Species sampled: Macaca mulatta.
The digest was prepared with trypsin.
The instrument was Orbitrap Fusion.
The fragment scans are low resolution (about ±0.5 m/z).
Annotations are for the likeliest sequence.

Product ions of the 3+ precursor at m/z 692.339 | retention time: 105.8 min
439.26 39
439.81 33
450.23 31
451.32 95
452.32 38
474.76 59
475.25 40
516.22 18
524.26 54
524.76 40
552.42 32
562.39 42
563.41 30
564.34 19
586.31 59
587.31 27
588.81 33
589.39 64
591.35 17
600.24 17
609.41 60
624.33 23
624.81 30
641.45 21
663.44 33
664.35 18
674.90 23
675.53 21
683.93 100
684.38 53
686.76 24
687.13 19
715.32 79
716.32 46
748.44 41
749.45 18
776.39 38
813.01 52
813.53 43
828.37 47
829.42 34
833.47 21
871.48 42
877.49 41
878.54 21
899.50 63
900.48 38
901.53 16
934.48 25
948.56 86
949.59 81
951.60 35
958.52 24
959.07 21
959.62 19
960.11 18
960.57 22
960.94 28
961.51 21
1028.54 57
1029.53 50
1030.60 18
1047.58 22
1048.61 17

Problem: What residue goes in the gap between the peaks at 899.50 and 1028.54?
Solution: The interval measures 129.04 and matches glutamate (E), residue mass 129.04.

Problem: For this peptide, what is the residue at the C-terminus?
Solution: Arginine, symbol R.

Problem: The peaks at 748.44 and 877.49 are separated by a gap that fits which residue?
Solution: Observed difference: 129.05. Matching residue: glutamate (E). Residue mass: 129.04.

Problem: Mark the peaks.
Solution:
586.31: y(4)
715.32: y(5) +E
828.37: y(6) +L
899.50: y(7) +A
450.23: y(7)(2+)
1028.54: y(8) +E
562.39: b(2) +(tmtpro)-WA
748.44: b(3) +W
877.49: b(4) +E
948.56: b(5) +A
1047.58: b(6) +V
588.81: b(7)(2+) +E
624.33: b(8)(2+) +A
587.31: y(4)+i
716.32: y(5)+i
749.45: b(3)+i
878.54: b(4)+i
900.48: y(7)+i
1048.61: b(6)+i

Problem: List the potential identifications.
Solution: (tmtpro)-WAWEAVEALENHC(cam)R
Conf.: 0.99
Competing matches: none

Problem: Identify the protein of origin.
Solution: alpha-1,2-Mannosidase (MAN1A1, F6YY29), residues 650 to 663.

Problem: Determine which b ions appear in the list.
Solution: b2, b3, b4, b5, b6, b7 and b8.